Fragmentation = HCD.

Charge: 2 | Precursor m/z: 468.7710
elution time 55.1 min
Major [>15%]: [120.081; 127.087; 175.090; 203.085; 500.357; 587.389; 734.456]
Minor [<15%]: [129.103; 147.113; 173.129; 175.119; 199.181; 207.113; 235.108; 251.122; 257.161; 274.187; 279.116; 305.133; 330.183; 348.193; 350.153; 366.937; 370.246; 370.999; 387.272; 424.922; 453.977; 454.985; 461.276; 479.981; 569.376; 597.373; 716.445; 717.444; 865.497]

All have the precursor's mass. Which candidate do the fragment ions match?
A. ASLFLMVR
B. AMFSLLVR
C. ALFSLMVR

B fits best. b and y ions matched: 3 for A, 9 for B and 3 for C.

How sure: very high, 99%
Interpreted peaks:
120.08	imm F
175.09	a2
175.12	y1
203.09	b2
207.11	FS-CO internal
235.11	FS internal
251.12	MF-CO internal
257.16	y2-NH3
274.19	y2
279.12	MF internal
330.18	FSL-H2O internal
348.19	FSL internal
350.15	b3
370.25	y3-NH3
387.27	y3
461.28	FSLL internal
500.36	y4
569.38	y5-H2O
587.39	y5
716.45	y6-H2O
734.46	y6
865.50	y7